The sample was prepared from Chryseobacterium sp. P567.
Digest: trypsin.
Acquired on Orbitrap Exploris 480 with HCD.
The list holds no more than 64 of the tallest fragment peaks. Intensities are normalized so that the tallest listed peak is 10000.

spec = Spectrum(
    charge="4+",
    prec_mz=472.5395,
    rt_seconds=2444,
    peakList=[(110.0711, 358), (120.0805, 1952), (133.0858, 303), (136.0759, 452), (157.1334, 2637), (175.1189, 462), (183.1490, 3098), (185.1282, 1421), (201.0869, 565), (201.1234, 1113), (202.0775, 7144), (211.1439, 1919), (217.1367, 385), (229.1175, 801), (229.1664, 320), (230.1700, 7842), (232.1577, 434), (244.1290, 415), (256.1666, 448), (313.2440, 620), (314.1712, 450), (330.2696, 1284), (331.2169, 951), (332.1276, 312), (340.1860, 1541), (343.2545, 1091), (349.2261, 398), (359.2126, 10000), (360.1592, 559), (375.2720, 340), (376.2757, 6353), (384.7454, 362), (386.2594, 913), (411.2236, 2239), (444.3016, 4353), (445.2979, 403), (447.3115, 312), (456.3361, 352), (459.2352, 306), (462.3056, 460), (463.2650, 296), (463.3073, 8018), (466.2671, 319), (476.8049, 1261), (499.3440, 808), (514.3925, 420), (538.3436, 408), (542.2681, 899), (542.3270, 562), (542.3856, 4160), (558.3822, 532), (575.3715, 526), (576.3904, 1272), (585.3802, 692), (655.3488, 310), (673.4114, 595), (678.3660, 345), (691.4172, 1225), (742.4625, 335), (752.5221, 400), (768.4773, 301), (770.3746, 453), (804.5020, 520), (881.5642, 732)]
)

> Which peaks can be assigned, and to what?
y(1) +K(tmt) 376.2757, y(2) +S 463.3073, y(2)++ 232.1577, y(3) +L 576.3904, y(4) +D 691.4172, y(5) +L 804.5020, b(2) +AL 185.1282, b(3) +K(tmt) 542.3856, b(5) +PI 752.5221, b(6) +E 881.5642, b(7)++ +A 476.8049, b(8)++ +M 542.3270, y(2)-H2O 445.2979, y(3)-H2O 558.3822, y(4)-H2O 673.4114, a(2) 157.1334, a(3) 514.3925, internal IEA 314.1712, internal EAM 332.1276, internal PIE 340.1860, internal MLD 360.1592, internal PIEA 411.2236, internal PIEAML 655.3488, tag ion 230.1700

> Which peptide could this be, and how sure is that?
ALK(tmt)PIEAMLDLSK(tmt) - 0.99

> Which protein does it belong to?
Quinolinate synthase (nadA, A0A3G5Z0E3, Chryseobacterium indologenes), residues 324 to 336; it is shared, with other genes numbering 1.

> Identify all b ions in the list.
b2, b3, b5, b6, b7 and b8.

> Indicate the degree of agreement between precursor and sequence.
Using the theoretical m/z of 472.5402, one obtains an error of -1.5 ppm.